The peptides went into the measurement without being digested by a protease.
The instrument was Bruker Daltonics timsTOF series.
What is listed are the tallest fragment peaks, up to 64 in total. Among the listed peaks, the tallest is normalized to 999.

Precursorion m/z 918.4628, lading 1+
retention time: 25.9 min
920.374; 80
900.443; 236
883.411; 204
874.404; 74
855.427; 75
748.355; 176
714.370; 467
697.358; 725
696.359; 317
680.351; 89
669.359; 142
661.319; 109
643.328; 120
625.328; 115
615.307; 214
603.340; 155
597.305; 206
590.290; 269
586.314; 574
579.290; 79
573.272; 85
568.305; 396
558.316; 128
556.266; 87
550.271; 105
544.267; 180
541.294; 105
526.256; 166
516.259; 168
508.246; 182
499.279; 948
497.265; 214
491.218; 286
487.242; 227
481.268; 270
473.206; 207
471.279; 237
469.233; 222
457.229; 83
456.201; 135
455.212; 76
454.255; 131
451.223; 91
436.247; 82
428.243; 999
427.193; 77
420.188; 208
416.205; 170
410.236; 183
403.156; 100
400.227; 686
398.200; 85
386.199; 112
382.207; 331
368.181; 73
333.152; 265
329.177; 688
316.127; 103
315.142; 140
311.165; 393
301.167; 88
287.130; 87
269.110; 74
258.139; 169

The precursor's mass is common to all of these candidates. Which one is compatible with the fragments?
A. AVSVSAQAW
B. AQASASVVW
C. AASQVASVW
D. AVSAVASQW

D = AVSAVASQW. Series b and y, matched ions: 5 for A, 3 for B, 3 for C and 12 for D.

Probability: 99%
Explained peaks:
258.14  b3
287.13  internal ASQ
311.17  b4-H2O
315.14  y2-H2O
329.18  b4
333.15  y2
386.20  internal VASQ
410.24  b5-H2O
420.19  y3
428.24  b5
471.28  a6
473.21  y4-H2O
481.27  b6-H2O
491.22  y4
499.28  b6
558.32  a7
568.31  b7-H2O
573.27  y5-NH3
586.31  b7
590.29  y5
661.32  y6
696.36  b8-H2O
697.36  b8-NH3
714.37  b8
748.36  y7
900.44  prec-H2O